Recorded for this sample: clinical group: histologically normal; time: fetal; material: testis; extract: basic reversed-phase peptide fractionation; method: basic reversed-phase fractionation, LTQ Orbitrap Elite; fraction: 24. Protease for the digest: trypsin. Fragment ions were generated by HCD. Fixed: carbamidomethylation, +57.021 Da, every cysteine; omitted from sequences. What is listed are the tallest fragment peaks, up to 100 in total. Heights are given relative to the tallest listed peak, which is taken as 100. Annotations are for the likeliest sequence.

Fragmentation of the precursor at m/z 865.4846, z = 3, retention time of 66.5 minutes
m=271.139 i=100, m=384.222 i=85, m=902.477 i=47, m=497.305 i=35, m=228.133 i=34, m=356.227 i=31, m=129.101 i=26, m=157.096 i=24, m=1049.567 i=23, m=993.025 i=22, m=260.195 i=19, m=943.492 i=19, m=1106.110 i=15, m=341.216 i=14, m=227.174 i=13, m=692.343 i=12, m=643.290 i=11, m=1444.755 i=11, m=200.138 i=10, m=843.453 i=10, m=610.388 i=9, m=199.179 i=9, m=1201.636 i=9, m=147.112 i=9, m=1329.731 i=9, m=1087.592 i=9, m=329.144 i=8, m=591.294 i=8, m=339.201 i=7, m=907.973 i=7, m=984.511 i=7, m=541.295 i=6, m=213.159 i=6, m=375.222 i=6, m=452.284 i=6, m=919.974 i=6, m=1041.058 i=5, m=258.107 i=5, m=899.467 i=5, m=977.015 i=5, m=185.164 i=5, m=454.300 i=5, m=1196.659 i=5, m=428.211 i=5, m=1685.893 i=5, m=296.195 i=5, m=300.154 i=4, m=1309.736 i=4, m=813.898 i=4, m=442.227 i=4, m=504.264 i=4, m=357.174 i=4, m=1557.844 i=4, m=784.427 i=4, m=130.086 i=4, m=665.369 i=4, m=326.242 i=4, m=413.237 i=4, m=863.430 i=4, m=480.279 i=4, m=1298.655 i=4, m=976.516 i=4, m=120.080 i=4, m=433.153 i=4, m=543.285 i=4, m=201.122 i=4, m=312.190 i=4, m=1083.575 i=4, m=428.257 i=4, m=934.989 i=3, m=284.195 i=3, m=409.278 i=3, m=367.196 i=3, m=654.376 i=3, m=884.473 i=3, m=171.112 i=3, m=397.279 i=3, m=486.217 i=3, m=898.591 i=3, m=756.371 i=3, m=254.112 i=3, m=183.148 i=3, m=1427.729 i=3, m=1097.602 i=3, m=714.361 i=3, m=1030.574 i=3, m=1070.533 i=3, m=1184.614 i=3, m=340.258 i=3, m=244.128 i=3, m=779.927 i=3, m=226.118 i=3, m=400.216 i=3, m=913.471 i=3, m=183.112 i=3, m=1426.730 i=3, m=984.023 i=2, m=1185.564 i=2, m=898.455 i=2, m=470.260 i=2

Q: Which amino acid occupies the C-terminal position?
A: The residue is lysine (K).

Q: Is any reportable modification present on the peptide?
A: Yes, it is modified: carbamylation on the N-terminus.

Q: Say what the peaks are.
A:
| m/z | ion |
|---|---|
| 147.112 | y1 |
| 260.195 | y2 |
| 375.222 | y3 |
| 504.264 | y4 |
| 591.294 | y5 |
| 692.343 | y6 |
| 902.477 | y8 |
| 1030.574 | y9 |
| 1087.592 | y10 |
| 1201.636 | y11 |
| 1329.731 | y12 |
| 665.369 | y12(2+) |
| 1444.755 | y13 |
| 1557.844 | y14 |
| 1685.893 | y16 |
| 843.453 | y16(2+) |
| 907.973 | y17(2+) |
| 943.492 | y18(2+) |
| 993.025 | y19(2+) |
| 1049.567 | y20(2+) |
| 1106.110 | y21(2+) |
| 157.096 | b1 |
| 271.139 | b2 |
| 384.222 | b3 |
| 497.305 | b4 |
| 610.388 | b5 |
| 130.086 | y1-17 |
| 884.473 | y8-18 |
| 1184.614 | y11-17 |
| 1427.729 | y13-17 |
| 714.361 | y13-17(2+) |
| 899.467 | y17-17(2+) |
| 984.023 | y19-18(2+) |
| 984.511 | y19-17(2+) |
| 1041.058 | y20-17(2+) |
| 1097.602 | y21-17(2+) |
| 254.112 | b2-17 |
| 367.196 | b3-17 |
| 480.279 | b4-17 |
| 129.101 | a1 |
| 356.227 | a3 |
| 171.112 | VA internal |
| 185.164 | IV-28 internal |
| 199.179 | II-28 internal |
| 200.138 | NI-28 internal |
| 213.159 | IV internal |
| 227.174 | II internal |
| 228.133 | NI internal |
| 244.128 | DK internal |
| 258.107 | AEG internal |
| 284.195 | IVA internal |
| 300.154 | VAE internal |
| 312.190 | PIT internal |
| 326.242 | IIV internal |
| 329.144 | AEGA internal |
| 340.258 | III internal |
| 341.216 | NII internal |
| 357.174 | VAEG internal |
| 397.279 | IIVA internal |
| 413.237 | IVAE internal |
| 428.257 | KNGK internal |
| 433.153 | TSED internal |
| 454.300 | NIII internal |
| 643.290 | PITSED internal |

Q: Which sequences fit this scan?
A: (carb)-LNIIIVAEGAIDKNGKPITSEDIK, 99%